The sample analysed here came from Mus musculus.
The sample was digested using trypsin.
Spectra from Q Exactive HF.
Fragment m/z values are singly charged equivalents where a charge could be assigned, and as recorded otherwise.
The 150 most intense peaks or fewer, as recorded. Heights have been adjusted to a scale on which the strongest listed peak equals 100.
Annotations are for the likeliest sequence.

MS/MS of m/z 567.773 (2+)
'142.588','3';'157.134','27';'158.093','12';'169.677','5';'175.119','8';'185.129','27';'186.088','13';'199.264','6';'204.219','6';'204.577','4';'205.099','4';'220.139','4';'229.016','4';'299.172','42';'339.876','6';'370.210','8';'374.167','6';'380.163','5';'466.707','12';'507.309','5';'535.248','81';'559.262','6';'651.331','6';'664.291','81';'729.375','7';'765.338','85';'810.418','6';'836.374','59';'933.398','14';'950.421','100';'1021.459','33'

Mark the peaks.
- 175.119: y1 +R
- 535.248: y5
- 664.291: y6 +E
- 765.338: y7 +T
- 836.374: y8 +A
- 950.421: y9 +N
- 1021.459: y10 +A
- 185.129: b2 +IA
- 299.172: b3 +N
- 370.210: b4 +A
- 158.093: y1-17
- 374.167: y3-17
- 933.398: y9-17
- 466.707: y9-18^2
- 157.134: a2
- 559.262: p-17^2
- 186.088: int. AN

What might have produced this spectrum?
IANATEGSSER
Match confidence: near certain
Could also be: none in contention

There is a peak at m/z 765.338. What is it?
That's y7 at m/z 765.338, in other words the last 7 residues (TEGSSER), charge 1+.

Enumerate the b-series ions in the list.
b2, b3 and b4.

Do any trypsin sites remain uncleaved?
None.